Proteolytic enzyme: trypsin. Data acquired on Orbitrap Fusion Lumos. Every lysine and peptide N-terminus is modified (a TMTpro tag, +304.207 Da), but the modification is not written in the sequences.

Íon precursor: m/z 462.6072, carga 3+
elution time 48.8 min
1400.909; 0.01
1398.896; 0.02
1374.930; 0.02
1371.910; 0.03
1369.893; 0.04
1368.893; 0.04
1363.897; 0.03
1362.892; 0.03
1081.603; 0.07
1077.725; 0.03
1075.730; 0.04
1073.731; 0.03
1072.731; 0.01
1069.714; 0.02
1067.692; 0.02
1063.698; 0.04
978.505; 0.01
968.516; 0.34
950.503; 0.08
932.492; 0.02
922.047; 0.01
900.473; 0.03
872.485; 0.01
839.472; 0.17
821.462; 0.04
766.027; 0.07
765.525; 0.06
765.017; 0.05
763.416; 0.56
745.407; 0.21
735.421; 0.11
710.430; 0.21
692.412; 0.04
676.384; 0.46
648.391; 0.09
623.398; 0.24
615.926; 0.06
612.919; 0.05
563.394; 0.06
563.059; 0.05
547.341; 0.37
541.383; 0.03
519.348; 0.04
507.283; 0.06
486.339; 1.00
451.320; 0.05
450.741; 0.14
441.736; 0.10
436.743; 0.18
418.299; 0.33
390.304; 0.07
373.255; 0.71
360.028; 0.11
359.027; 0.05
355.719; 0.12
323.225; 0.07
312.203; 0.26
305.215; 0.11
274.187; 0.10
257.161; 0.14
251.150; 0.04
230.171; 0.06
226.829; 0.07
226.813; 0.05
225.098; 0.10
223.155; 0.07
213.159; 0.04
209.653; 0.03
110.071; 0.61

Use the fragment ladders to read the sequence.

Precursor m/z 462.6072, charge 3+, neutral mass 1384.800 Da.

Start at 19.018 (water plus a proton) and follow the y series from the C-terminus:
y2 274.187: +255.169 = a mass that would fit R + V
y3 373.255: +99.068 = V
y4 486.339: +113.084 = L/I
y5 623.398: +137.059 = H
y6 710.430: +87.032 = S
y7 839.472: +129.042 = E
y8 968.516: +129.044 = E
From the last y ion to the whole peptide (MH+): 417.29 = L/I with the terminal +304.21

b ions: N-terminus first, starting mass one proton (1.007):
b1 418.299: +417.292 = L/I with the terminal +304.21
b2 547.341: +129.042 = E
b3 676.384: +129.043 = E
b4 763.416: +87.032 = S
b5 900.473: +137.057 = H

Partial sequence: LEESHLV(255.169 Da). Read L as L or I.

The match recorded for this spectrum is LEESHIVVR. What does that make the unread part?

VR weighs 255.170, for the gap of 255.169.
Total: 1384.800 Da calculated, 1384.800 Da from the precursor.

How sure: almost certain
Annotated peaks: 110.07 = immonium H, 213.16 = internal-IV, 223.16 = internal-HI-CO, 225.10 = internal-SH, 251.15 = internal-HI, 257.16 = y2-NH3, 274.19 = y2, 305.22 = intact tag, 312.20 = y5^2, 355.72 = y6^2, 373.26 = y3, 390.30 = a1, 418.30 = b1, 441.74 = b5-H2O^2, 450.74 = b5^2, 486.34 = y4, 507.28 = b6^2, 519.35 = a2, 547.34 = b2, 623.40 = y5, 648.39 = a3, 676.38 = b3, 710.43 = y6, 735.42 = a4, 745.41 = b4-H2O, 763.42 = b4, 821.46 = y7-H2O, 839.47 = y7, 872.49 = a5, 900.47 = b5, 950.50 = y8-H2O, 968.52 = y8